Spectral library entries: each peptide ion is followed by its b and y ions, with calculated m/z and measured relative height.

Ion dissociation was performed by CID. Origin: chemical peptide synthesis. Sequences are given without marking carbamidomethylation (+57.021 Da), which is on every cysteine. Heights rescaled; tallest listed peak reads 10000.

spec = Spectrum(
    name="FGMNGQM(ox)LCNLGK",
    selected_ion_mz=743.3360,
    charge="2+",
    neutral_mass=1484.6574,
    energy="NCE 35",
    mz=[317.218,336.138,426.209,431.261,450.181,490.239,507.202,518.749,575.771,591.292,635.261,641.291,669.802,704.376,782.296,851.411,895.380,979.470,1036.491,1055.411,1150.534,1169.454,1281.575,1282.538,1338.596,1339.559],
    relInt=[1776,447,85,4158,1560,1335,495,352,3464,10000,1029,4697,2069,7754,1116,8394,1559,2983,8442,1506,4514,1552,325,4673,229,1182],
    ion=["y3","b3","y7++","y4","b4","y8++","b5","y9++","y10++","y5","b6","y11++","y12++","y6","b7","y7","b8","y8","y9","b9","y10","b10","y11","b11","y12","b12"]
)

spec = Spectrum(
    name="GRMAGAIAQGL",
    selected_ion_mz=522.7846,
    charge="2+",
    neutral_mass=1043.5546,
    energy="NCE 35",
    mz=[189.123,214.130,237.118,317.182,329.179,345.170,364.697,388.219,416.207,428.727,457.237,473.229,494.274,501.303,544.266,572.340,629.362,657.350,700.399,728.387,831.439,856.446,913.467],
    relInt=[1793,67,10,2834,188,320,2106,5195,883,6709,7661,500,988,2773,3616,223,630,10000,353,5996,255,5059,545],
    ion=["y2","b2","b5++","y3","b7++","b3","b8++","y4","b4","b9++","b10++","b5","y10++","y5","b6","y6","y7","b7","y8","b8","y9","b9","b10"]
)

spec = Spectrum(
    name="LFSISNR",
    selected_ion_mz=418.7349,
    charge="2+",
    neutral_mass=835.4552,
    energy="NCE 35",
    mz=[175.119,245.143,261.160,288.659,289.162,348.192,362.193,376.194,461.276,489.278,548.308,576.310,662.351,723.378],
    relInt=[4214,300,4243,155,343,677,228,1602,171,840,42,10000,22,331],
    ion=["y1","y4++","b2","y5++","y2","b3","y6++","y3","b4","y4","b5","y5","b6","y6"]
)

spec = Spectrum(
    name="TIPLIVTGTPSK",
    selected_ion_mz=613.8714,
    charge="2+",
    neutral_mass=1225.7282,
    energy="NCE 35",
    mz=[215.139,234.145,312.192,331.198,425.276,432.245,489.267,506.806,538.360,563.348,590.314,637.428,689.383,738.476,795.497,802.467,896.545,915.551,993.598,1012.604,1080.630],
    relInt=[372,24,18,479,51,679,436,10000,209,6,284,145,398,264,460,171,468,63,6,3103,36],
    ion=["b2","y2","b3","y3","b4","y4","y5","y10++","b5","y11++","y6","b6","y7","b7","b8","y8","b9","y9","b10","y10","b11"]
)